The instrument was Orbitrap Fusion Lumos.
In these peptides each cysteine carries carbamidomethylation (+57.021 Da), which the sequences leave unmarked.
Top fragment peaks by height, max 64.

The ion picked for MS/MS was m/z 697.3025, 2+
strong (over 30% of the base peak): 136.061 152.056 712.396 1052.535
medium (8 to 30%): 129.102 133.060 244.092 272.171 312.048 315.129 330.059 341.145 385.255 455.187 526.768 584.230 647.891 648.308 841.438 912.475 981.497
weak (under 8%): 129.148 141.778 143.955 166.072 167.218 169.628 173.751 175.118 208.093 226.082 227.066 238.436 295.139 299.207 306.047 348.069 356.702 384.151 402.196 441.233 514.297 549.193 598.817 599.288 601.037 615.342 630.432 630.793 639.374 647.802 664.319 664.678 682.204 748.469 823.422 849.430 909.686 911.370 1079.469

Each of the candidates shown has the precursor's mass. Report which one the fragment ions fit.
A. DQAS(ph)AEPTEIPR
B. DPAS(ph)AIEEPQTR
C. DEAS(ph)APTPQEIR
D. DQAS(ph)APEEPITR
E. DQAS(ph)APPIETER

DQAS(ph)AEPTEIPR, choice A.

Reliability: firm, 99%
Peak labels:
175.118: y1
272.171: y2
385.255: y3
514.297: y4
615.342: y5
712.396: y6
356.702: y6 2+
841.438: y7
912.475: y8
1079.469: y9
244.092: b2
315.129: b3
682.204: b6
823.422: y7-H2O
981.497: y9-H3PO4
1052.535: y10-H3PO4
526.768: y10-H3PO4 2+
226.082: b2-H2O
227.066: b2-NH3
384.151: b4-H3PO4
455.187: b5-H3PO4
584.230: b6-H3PO4
911.370: b9-H3PO4
648.308: prec-H3PO4 2+
441.233: int(PTEI)